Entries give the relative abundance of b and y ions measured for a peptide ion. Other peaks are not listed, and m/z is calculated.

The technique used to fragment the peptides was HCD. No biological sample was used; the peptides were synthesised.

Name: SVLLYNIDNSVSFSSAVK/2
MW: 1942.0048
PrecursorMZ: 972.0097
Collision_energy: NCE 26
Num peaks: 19
147.113 80 y1
187.108 240 b2
300.192 999 b3
317.218 80 y3
413.276 390 b4
491.282 180 y5
576.339 90 b5
638.351 170 y6
725.383 420 y7
803.466 140 b7
824.451 120 y8
878.959 90 y16++
911.483 200 y9
1025.526 220 y10
1140.553 889 y11
1253.637 440 y12
1367.680 999 y13
1530.743 869 y14
1643.828 120 y15

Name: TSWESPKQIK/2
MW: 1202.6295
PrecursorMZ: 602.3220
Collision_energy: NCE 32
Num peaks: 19
147.113 315 y1
189.087 246 b2
260.197 178 y2
350.721 68 y6++
375.166 68 b3
388.255 178 y3
415.243 55 y7++
504.209 55 b4
508.282 698 y8++
516.350 68 y4
551.798 397 y9++
613.403 698 y5
700.435 999 y6
816.389 55 b7
829.478 917 y7
944.447 137 b8
1015.557 561 y8
1057.531 96 b9
1102.589 68 y9

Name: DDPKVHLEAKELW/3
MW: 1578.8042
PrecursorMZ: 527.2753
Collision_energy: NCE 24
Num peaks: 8
205.097 375 y1
231.061 375 b2
346.672 125 b6++
444.745 125 y7++
675.382 999 y11++
688.364 375 b12++
692.336 125 b6
775.398 125 y6

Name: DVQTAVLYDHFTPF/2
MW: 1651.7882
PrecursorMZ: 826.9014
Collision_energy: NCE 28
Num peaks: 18
215.103 70 b2
263.139 999 y2
343.161 90 b3
364.187 30 y3
444.209 70 b4
515.246 80 b5
614.314 70 b6
648.314 30 y5
727.398 30 b7
763.341 30 y6
926.404 60 y7
1039.488 100 y8
1138.557 100 y9
1142.548 30 b10
1209.594 50 y10
1289.616 40 b11
1310.642 50 y11
1390.664 270 b12

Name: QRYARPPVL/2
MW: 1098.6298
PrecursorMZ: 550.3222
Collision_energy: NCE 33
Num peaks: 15
132.102 184 y1
231.170 39 y2
285.167 223 b2
328.223 158 y3
338.188 79 b5++
425.276 959 y4
435.241 39 b7++
448.230 79 b3
484.775 394 b8++
486.293 92 y8++
519.267 53 b4
581.377 131 y5
652.414 315 y6
675.369 329 b5
815.477 999 y7

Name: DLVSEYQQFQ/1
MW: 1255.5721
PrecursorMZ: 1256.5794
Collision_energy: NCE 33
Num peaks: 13
147.076 638 y1
229.118 999 b2
294.145 578 y2
328.187 915 b3
415.219 241 b4
422.203 169 y3
544.261 265 b5
550.262 84 y4
707.325 180 b6
713.325 36 y5
835.383 60 b7
963.442 60 b8
1110.510 24 b9

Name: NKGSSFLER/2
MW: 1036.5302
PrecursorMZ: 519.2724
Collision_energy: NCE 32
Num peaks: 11
175.119 90 y1
243.145 60 b2
300.167 30 b3
304.162 10 y2
417.246 20 y3
462.251 190 y8++
564.314 30 y4
651.346 80 y5
738.378 200 y6
795.400 999 y7
923.495 10 y8

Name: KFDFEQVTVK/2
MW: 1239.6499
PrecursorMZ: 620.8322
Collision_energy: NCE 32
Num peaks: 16
147.113 583 y1
246.181 250 y2
276.171 167 b2
347.229 395 y3
391.198 125 b3
446.297 187 y4
498.245 125 b8++
574.356 167 y5
703.398 125 y6
795.367 271 b6
850.467 395 y7
894.436 208 b7
965.494 999 y8
995.483 229 b8
1094.552 146 b9
1112.562 895 y9

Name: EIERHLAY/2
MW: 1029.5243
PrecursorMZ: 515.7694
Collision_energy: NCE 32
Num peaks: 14
182.081 519 y1
253.118 220 y2
333.172 250 b5++
366.202 10 y3
389.714 340 b6++
425.233 220 b7++
451.248 20 y7++
503.261 30 y4
528.278 220 b4
659.362 110 y5
665.337 999 b5
778.421 170 b6
849.458 100 b7
901.489 40 y7

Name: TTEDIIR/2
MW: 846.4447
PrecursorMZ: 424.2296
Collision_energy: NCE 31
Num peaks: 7
175.119 170 y1
203.103 270 b2
288.203 140 y2
401.287 380 y3
516.314 549 y4
645.357 999 y5
746.404 260 y6